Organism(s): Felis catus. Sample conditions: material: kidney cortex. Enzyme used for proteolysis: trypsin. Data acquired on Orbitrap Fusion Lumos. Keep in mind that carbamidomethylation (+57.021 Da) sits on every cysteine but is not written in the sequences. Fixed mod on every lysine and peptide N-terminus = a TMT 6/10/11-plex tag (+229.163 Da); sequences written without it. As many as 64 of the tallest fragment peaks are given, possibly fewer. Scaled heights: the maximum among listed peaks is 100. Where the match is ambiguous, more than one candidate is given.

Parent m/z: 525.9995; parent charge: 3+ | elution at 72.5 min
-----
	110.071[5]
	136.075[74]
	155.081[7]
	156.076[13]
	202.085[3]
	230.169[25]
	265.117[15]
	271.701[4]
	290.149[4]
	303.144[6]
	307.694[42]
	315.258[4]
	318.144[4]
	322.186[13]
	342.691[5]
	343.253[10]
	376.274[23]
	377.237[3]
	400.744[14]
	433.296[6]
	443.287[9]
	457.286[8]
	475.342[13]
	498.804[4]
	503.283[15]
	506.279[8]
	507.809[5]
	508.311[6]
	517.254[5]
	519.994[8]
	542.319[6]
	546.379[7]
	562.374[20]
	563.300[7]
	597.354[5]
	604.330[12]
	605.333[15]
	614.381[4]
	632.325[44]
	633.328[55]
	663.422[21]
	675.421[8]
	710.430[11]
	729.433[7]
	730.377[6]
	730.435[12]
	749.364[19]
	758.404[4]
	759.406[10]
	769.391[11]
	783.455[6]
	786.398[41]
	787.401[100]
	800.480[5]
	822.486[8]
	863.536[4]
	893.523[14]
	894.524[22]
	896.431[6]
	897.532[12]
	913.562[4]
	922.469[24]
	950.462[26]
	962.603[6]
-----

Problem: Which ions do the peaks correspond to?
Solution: 376.274 (y1 +K); 475.342 (y2 +V); 562.374 (y3 +S); 663.422 (y4 +T); 863.536 (y6 +SL); 962.603 (y7 +V); 614.381 (b3 +RLD); 307.694 (b3 2+); 800.480 (b5 +VS); 400.744 (b5 2+); 913.562 (b6 +L); 457.286 (b6 2+); 507.809 (b7 2+ +T); 597.354 (b3-NH3); 783.455 (b5-NH3); 498.804 (b7-H2O 2+); 542.319 (b8-H2O 2+); 519.994 (precursor-H2O 3+); 230.169 (tag ion); 508.311 (b7 2+ 13C)

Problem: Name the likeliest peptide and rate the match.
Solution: RLDVSLTSVK, 99%

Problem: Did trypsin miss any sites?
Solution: 1, after R1.